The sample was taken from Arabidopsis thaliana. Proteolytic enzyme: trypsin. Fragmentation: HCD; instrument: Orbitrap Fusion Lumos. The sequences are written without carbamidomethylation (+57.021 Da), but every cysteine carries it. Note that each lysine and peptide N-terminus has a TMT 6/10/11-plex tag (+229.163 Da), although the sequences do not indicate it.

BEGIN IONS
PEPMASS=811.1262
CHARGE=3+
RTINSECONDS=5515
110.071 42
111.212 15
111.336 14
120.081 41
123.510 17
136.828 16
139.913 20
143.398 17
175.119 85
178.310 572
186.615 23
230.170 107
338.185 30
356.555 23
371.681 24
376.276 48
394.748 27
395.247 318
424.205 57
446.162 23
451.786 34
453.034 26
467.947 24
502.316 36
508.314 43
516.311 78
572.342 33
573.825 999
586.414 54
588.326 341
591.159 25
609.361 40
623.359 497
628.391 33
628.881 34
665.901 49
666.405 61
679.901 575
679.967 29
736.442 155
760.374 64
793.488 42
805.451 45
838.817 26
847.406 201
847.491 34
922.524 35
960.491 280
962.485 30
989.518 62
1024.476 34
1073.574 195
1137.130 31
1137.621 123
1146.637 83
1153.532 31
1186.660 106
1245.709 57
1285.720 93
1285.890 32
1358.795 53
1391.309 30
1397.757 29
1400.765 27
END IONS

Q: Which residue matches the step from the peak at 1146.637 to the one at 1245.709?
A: Difference 99.072, in line with valine (V) (residue mass 99.068).

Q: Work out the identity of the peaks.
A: immonium H at 110.071, y1 at 175.119, intact tag at 230.170, y2 at 338.185, b3 2+ at 395.247, y7 2+ at 424.205, b4 2+ at 451.786, b5 2+ at 516.311, b6 2+ at 573.825, y4 at 588.326, b7 2+ at 623.359, b8 2+ at 679.901, b9 2+ at 736.442, y6 at 760.374, p-NH3 3+ at 805.451, y7 at 847.406, b13 2+ at 922.524, y8 at 960.491, y9 at 1073.574, b6 at 1146.637, y10 at 1186.660, b7 at 1245.709, y11 at 1285.720, b8 at 1358.795, y12 at 1400.765

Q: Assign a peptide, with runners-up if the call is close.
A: SKDIEDVLILSGDHLYR
ID confidence: high